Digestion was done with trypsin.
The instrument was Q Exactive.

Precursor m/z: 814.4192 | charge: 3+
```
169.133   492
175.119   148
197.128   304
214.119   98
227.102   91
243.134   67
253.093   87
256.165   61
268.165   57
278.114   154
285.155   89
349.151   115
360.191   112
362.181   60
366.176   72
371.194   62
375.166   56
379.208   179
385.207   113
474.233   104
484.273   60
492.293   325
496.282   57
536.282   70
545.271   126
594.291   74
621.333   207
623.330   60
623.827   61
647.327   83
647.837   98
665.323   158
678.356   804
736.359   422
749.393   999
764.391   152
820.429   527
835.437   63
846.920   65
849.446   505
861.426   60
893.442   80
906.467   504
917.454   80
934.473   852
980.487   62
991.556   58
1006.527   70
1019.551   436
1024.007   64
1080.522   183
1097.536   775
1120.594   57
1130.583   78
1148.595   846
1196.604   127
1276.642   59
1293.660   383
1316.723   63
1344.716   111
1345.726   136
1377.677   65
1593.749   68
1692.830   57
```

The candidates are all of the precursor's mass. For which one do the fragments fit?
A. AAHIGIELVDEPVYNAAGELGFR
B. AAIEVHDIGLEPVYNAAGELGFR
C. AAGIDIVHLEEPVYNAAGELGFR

Choice B, AAIEVHDIGLEPVYNAAGELGFR. Matched b and y ion counts: 18 for A, 22 for B and 18 for C.

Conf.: 99%
Ions assigned:
169.133,int PV-CO
175.119,y1
197.128,int PV
227.102,int EP
243.134,int IE
253.093,int HD
256.165,b3
278.114,int YN
349.151,int YNA
360.191,int PVY
362.181,y3-NH3
366.176,int EVH
371.194,int AGEL
379.208,y3
385.207,b4
474.233,int PVYN
484.273,b5
492.293,y4
545.271,int PVYNA
621.333,b6
623.330,b12++
623.827,b12++ iso1
647.327,y12++
678.356,y6
736.359,b7
749.393,y7
820.429,y8
849.446,b8
906.467,b9
917.454,y9-NH3
934.473,y9
991.556,a10
1019.551,b10
1097.536,y10
1120.594,a11
1130.583,b11-H2O
1148.595,b11
1196.604,y11
1276.642,y12-NH3
1293.660,y12
1316.723,a13
1344.716,b13
1345.726,b13 iso1